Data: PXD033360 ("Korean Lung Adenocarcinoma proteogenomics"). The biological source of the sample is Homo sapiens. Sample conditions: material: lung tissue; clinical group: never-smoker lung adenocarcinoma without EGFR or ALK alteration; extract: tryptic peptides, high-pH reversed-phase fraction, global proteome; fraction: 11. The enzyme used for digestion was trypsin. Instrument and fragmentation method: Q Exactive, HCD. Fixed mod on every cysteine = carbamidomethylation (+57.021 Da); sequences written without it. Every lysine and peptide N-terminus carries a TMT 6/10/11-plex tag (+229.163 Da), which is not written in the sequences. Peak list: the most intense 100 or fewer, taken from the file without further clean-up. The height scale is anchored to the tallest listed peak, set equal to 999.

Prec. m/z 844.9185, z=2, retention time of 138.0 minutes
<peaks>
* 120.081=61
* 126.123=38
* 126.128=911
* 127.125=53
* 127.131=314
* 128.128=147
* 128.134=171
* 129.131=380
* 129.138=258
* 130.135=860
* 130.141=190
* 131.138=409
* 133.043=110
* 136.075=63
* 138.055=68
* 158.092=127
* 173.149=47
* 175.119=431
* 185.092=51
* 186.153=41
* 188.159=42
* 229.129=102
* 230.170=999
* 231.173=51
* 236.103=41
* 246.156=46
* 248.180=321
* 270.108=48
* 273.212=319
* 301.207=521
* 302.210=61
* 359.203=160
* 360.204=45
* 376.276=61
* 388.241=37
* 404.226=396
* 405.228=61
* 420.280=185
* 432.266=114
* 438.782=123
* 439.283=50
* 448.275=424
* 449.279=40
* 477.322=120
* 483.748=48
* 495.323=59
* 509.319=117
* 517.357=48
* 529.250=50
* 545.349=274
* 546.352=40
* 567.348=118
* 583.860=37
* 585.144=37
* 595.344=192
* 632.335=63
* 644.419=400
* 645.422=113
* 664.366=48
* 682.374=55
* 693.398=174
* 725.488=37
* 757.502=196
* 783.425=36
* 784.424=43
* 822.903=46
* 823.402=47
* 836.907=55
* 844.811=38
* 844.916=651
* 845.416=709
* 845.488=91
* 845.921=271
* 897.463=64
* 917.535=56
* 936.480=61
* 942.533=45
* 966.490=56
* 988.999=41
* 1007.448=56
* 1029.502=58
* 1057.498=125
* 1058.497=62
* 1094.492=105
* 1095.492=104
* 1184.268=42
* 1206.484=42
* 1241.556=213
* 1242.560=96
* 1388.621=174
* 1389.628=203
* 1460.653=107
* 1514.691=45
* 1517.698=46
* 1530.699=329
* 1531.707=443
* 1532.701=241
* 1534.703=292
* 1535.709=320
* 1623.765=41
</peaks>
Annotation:
175.12 → y1
246.16 → y2
404.23 → y4
632.34 → y6
1007.45 → y9
1094.49 → y10
1241.56 → y11
1388.62 → y12
301.21 → b1
448.28 → b2
595.34 → b3
682.37 → b4
783.43 → b5
897.46 → b6
1057.50 → b7
158.09 → y1-NH3
229.13 → y2-NH3
664.37 → b4-H2O
273.21 → a1
420.28 → a2
567.35 → a3
1029.50 → a7
844.92 → p 2+
120.08 → Imm-F
133.04 → Imm-C(cam)
230.17 → intact tag
126.12 → reporter
126.13 → reporter
127.13 → reporter
127.13 → reporter
128.13 → reporter
128.13 → reporter
129.13 → reporter
129.14 → reporter
130.14 → reporter
130.14 → reporter
131.14 → reporter
231.17 → intact tag isotope
302.21 → b1 isotope
405.23 → y4 isotope
449.28 → b2 isotope
845.42 → p 2+ isotope
845.92 → p 2+ 2nd isotope
1058.50 → b7 isotope
1095.49 → y10 isotope
1242.56 → y11 isotope
1389.63 → y12 isotope
Assignment: AFFSTNCVEGTAR
Estimated confidence: 99%
Modifications: only the fixed ones | Molecular formula: C70[13C]4H114N19[15N]O23S | Theoretical neutral mass: 1687.8191 Da | Precursor error: +2.0 ppm | Intensity explained: 66% | Bond coverage: 10 of 12 | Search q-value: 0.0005 | Source protein: Sodium/potassium-transporting ATPase subunit alpha-1 (ATP1A1, P05023) | Location: 243-255 | Order not fixed by the main ion series: V8-E9, G10-T11